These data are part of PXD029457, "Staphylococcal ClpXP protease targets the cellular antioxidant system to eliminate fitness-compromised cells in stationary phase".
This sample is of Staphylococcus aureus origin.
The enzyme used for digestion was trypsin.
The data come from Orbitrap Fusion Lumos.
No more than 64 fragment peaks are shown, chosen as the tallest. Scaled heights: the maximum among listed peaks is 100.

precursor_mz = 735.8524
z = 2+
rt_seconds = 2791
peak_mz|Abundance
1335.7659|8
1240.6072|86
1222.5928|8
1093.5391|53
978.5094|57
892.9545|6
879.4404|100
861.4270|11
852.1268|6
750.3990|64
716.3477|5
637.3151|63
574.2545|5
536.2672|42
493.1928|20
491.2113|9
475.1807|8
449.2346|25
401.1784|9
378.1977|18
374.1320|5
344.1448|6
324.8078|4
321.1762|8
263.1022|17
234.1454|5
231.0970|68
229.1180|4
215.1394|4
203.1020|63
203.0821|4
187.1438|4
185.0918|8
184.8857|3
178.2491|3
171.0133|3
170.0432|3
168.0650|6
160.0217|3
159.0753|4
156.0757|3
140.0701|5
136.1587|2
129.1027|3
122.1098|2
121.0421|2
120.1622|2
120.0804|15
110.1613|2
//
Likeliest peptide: TEFDVELTSAGSSK (99%)
Modified residues: none | Elemental formula: C62H99N15O26 | Calculated mass: 1469.6886 Da | Precursor mass error: +1.1 ppm | From protein: Large ribosomal subunit protein bL12 (rplL, P66061) | Observed mass: 1469.690 Da | Residues whose order the peaks leave open: T1-E2, S13-K14
Fragment ions: 120.0804 [immonium F], 129.1027 [y1-H2O+], 159.0753 [SA internal], 187.1438 [LT-CO internal], 203.1020 [a2+], 215.1394 [LT internal], 229.1180 [VE internal], 231.0970 [b2+], 234.1454 [y2+], 263.1022 [FD internal], 321.1762 [y3+], 344.1448 [DVE internal], 378.1977 [y4+], 449.2346 [y5+], 475.1807 [b4-H2O+], 491.2113 [EFDV internal], 493.1928 [b4+], 536.2672 [y6+], 574.2545 [b5-H2O+], 637.3151 [y7+], 750.3990 [y8+], 861.4270 [y9-H2O+], 879.4404 [y9+], 978.5094 [y10+], 1093.5391 [y11+], 1222.5928 [y12-H2O+], 1240.6072 [y12+]